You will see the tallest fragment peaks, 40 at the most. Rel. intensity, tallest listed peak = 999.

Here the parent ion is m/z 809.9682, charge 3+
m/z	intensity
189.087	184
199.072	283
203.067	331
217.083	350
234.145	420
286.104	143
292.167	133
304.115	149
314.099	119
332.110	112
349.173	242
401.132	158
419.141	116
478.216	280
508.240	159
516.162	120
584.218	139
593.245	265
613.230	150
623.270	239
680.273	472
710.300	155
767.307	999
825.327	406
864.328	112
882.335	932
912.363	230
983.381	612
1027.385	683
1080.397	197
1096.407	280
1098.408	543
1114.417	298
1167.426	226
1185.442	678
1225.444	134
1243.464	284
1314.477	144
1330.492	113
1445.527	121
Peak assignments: y2 (234.15), y3 (349.17), y4 (478.22), y5 (593.25), y6 (680.27), y7 (767.31), y8 (882.34), y9 (983.38), y10 (1098.41), y11 (1185.44), y12 (1314.48), b2 (292.17), b4 (508.24), b5 (623.27), b6 (710.30), b7 (825.33), b8 (912.36), b9 (1027.39), b10 (1114.42), b11 (1243.46), b12 (1330.49), b13 (1445.53), y8-H2O (864.33), y10-H2O (1080.40), y11-H2O (1167.43), y11-H2O²⁺ (584.22), b10-H2O (1096.41), b11-H2O (1225.44), b11-H2O²⁺ (613.23), internal-SE-CO (189.09), internal-SE-H2O (199.07), internal-DS (203.07), internal-SE (217.08), internal-SES-H2O (286.10), internal-SES (304.12), internal-SED-H2O (314.10), internal-SED (332.11), internal-SEDS (419.14)
Peptide: KYSEDSDSDSESDTDSSDEDSK - confident, 99%
Monoisotopic mass: 2426.8841 Da | Precursor mass error: -0.5 ppm | Cleavages seen: 18 of 21 | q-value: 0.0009 | Protein: NF-kappa-B-activating protein (Nkap, Q9D0F4) | Taxon: Mus musculus | Order taken from the database: K1-Y2, S3-E4, S21-K22

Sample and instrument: The sample derives from Mus musculus. Recorded for this sample: strain: B16F10; material: cells; genotype: stable expression of TurboID-MFN2; extract: streptavidin pull-down of biotinylated proteins. enzyme=trypsin. Recorded with HCD fragmentation (instrument: Q Exactive).